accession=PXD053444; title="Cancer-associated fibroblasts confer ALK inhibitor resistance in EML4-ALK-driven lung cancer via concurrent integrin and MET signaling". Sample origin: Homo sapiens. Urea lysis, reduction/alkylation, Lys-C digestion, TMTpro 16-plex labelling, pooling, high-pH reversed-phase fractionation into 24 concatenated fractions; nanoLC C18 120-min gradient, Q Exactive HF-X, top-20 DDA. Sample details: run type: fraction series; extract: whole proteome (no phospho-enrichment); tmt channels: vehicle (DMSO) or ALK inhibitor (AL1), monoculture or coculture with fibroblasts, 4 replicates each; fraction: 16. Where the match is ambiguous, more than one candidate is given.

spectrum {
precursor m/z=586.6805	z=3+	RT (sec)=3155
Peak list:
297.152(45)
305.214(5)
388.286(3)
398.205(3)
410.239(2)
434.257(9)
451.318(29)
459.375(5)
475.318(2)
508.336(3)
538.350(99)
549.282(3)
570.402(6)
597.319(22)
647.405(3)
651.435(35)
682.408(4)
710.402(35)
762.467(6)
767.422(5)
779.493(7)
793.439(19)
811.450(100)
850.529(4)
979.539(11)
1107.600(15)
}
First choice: [TMTpro]-EYITPAQISK[TMTpro]
Assignment confidence: 99%
Molecular formula: C68[13C]14H134N14[15N]4O23; Monoisotopic mass: 1757.0220 Da; Precursor error: -1.3 ppm; Explained intensity: 94%; Bonds covered: 9 of 9; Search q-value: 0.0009; Organism: Homo sapiens; Measured neutral mass: 1757.020 Da
Peak identities:
y1	451.318
y2	538.350
y3	651.435
y4	779.493
y5	850.529
b1	434.257
b2	597.319
b3	710.402
b4	811.450
b6	979.539
b7	1107.600
y4-NH3	762.467
b4-H2O	793.439
a3	682.408
int PAQ	297.152
int TPAQ	398.205
int PAQI	410.239
tag ion	305.214